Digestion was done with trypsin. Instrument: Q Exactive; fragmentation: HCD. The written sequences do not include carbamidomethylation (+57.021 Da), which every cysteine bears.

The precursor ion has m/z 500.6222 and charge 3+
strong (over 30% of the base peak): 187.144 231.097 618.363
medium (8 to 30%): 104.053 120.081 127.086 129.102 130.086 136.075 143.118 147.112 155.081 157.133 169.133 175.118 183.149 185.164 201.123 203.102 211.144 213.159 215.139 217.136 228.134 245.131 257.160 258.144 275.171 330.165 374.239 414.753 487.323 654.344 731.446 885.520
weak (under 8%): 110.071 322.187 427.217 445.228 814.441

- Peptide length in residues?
  Residue count: 14.

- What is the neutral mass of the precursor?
  With 1.00728 as the proton mass, (m/z − 1.00728) × 3 = 1498.845 Da.

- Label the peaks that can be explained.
  M immonium 104.05
internal-GP-CO 127.09
y1-H2O 129.10
y1-NH3 130.09
y1 147.11
internal-GP 155.08
internal-PL-CO 183.15
internal-LV-CO 185.16
a2 187.14
internal-TE-CO 203.10
internal-PL 211.14
internal-LV 213.16
b2 215.14
internal-LM-CO 217.14
internal-VQ 228.13
internal-TE 231.10
internal-LM 245.13
y2-H2O 257.16
y2-NH3 258.14
y2 275.17
internal-TEV 330.17
y3 374.24
y7++ 414.75
b4-H2O 427.22
b4 445.23
y4 487.32
y5 618.36
b7-H2O 654.34
y6 731.45
y8 885.52

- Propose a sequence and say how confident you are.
  TITEVAGPLMLVQK (confidence 99%)

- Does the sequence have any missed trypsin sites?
  None.

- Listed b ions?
  b2 and b4.

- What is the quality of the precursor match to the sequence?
  A theoretical m/z of 500.6216 puts the error at +1.2 ppm.